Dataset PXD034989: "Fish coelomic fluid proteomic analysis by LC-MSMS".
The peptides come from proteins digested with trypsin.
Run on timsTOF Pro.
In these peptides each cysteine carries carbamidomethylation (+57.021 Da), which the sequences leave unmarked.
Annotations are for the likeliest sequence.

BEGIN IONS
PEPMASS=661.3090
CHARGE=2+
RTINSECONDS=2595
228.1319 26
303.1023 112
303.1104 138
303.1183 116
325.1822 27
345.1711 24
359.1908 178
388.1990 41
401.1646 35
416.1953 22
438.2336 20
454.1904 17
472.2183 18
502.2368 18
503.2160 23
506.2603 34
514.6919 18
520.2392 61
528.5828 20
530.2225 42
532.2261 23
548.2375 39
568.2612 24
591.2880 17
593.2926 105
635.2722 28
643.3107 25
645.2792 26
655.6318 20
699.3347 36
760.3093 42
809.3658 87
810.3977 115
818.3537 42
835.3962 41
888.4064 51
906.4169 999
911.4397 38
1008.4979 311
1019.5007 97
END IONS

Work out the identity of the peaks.
359.19 y3+ +PDK, 506.26 y4+ +F, 593.29 y5+ +S, 809.37 y7+ +TD, 906.42 y8+ +P, 1019.50 y9+ +L, 303.11 b3+ +AAC, 416.20 b4+ +L, 888.41 y8-H2O+, 388.20 a4+, 401.16 int(PTDS), 472.22 int(CLPT), 548.24 int(PTDSF)

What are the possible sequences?
  AACLPTDSFPDK (confidence 0.99)

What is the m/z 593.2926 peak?
The ion y5+ accounts for m/z 593.2926: the last 5 residues (SFPDK), charge 1+.

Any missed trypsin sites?
No.